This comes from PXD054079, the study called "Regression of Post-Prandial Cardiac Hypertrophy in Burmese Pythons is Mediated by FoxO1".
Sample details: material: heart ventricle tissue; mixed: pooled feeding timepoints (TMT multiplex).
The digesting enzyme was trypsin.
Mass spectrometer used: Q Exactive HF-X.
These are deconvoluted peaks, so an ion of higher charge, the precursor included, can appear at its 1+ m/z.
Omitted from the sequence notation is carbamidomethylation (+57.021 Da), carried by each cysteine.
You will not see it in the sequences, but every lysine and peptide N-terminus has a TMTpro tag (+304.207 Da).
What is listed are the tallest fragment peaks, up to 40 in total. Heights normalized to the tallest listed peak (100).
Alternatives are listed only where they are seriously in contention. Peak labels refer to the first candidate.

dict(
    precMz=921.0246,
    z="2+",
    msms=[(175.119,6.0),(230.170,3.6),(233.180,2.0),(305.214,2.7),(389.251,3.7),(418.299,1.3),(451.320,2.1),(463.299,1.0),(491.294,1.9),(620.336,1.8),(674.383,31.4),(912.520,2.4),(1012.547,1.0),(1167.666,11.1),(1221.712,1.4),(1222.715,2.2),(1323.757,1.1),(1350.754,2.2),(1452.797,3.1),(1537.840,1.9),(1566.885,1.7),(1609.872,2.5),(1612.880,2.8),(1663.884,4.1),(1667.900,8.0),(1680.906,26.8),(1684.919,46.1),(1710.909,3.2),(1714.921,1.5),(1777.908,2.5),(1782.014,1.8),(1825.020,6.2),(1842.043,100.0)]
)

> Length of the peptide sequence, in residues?
Length: 10 residues.

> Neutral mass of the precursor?
Taking the proton mass 1.00728 off the m/z and then multiplying by 2 gives 1840.035 Da.

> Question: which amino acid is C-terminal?
Arginine, R.

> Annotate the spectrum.
175.12 -> y1 +R, 389.25 -> y3 +LT, 674.38 -> y6 +GVE, 1221.71 -> y8 +KD, 1350.75 -> y9 +E, 491.29 -> b1 +W, 620.34 -> b2 +E, 1167.67 -> b4 +KD, 1323.76 -> b6 +GV, 1452.80 -> b7 +E, 463.30 -> a1, 305.21 -> intact tag

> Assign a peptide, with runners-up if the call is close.
WEKDGVELTR [99%]